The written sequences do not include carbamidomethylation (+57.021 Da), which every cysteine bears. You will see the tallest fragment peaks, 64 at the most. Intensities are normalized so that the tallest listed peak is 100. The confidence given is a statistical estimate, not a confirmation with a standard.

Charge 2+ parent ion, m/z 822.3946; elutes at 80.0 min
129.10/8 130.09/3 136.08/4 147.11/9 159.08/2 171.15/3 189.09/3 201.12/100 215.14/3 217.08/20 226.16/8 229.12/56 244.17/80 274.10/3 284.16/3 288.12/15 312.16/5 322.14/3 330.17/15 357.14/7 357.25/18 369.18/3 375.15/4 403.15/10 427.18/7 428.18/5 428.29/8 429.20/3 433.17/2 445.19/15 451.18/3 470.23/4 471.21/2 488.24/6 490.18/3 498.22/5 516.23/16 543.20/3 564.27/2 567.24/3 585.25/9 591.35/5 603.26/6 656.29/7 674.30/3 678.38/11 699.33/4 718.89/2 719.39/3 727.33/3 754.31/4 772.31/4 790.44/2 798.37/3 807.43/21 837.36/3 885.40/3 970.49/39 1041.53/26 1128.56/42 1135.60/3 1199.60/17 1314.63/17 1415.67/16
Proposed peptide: DITDASAYESYALPK
Conf.: almost certain, 99%
Monoisotopic mass: 1642.7726 Da | Precursor mass error: +1.2 ppm | Share of listed intensity explained: 89% | Source protein: 40S ribosomal protein S26 (WBGene00112646, A0A8R1UEB4) | Location: 52-66 | Taxon: Pristionchus pacificus | Precursor neutral mass: 1642.775 Da | Stretches of unproven order: D1-I2
Peak identities: 147.11 is y1, 244.17 is y2, 357.25 is y3, 428.29 is y4, 591.35 is y5, 678.38 is y6, 807.43 is y7, 970.49 is y8, 1041.53 is y9, 1128.56 is y10, 1199.60 is y11, 1314.63 is y12, 1415.67 is y13, 229.12 is b2, 330.17 is b3, 445.19 is b4, 516.23 is b5, 603.26 is b6, 674.30 is b7, 837.36 is b8, 129.10 is y1-H2O, 130.09 is y1-NH3, 226.16 is y2-H2O, 699.33 is y13-H2O(2+), 312.16 is b3-H2O, 427.18 is b4-H2O, 498.22 is b5-H2O, 585.25 is b6-H2O, 656.29 is b7-H2O, 201.12 is a2, 488.24 is a5, 159.08 is int AS, 189.09 is int TD-CO, 215.14 is int IT, 217.08 is int TD, 274.10 is int DAS, 288.12 is int TDA, 322.14 is int SAY, 375.15 is int TDAS, 451.18 is int SAYE, 136.08 is imm. Y

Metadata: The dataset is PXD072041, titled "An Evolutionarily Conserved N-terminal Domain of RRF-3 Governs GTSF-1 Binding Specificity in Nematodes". The study covers Caenorhabditis briggsae and Pristionchus pacificus. Experimental condition: material: whole animals (gravid adults); genotype: wild type; treatment: IgG control (rabbit IgG); time: adult; extract: immunoprecipitation. The protease here was trypsin. The instrument was Q Exactive Plus, and the fragmentation method was HCD.